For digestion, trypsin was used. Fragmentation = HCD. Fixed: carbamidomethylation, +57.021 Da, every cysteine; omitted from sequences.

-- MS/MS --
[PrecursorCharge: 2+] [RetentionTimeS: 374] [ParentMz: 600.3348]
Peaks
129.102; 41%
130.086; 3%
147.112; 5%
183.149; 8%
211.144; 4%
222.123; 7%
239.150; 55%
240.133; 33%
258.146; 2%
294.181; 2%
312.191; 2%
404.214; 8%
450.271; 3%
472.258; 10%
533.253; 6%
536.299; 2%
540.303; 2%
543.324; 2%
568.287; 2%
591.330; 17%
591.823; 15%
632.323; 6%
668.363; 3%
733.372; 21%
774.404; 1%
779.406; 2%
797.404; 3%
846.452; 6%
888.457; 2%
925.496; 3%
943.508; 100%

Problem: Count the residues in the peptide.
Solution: Number of residues: 11.

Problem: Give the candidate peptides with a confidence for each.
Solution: QKPITVEGAEK 0.99

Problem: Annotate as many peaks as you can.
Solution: 147.112 = y1, 404.214 = y4, 533.253 = y5, 632.323 = y6, 733.372 = y7, 846.452 = y8, 943.508 = y9, 472.258 = y9 2+, 536.299 = y10 2+, 129.102 = y1-H2O, 130.086 = y1-NH3, 258.146 = y2-H2O, 925.496 = y9-H2O, 239.150 = b2-H2O, 240.133 = b2-NH3, 450.271 = b4-NH3, 591.330 = p-H2O 2+, 591.823 = p-NH3 2+, 183.149 = internal PI-CO, 211.144 = internal PI, 294.181 = internal PIT-H2O, 312.191 = internal PIT, 540.303 = internal PITVE

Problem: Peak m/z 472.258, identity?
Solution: The m/z 472.258 peak is y9 2+, meaning the last 9 residues (PITVEGAEK), charge 2+.

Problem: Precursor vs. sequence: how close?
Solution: Computed m/z 600.3352, giving -0.6 ppm error.

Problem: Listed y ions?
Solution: y1, y4, y5, y6, y7, y8, y9 and y10.

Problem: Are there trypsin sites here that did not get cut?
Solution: Count: 0.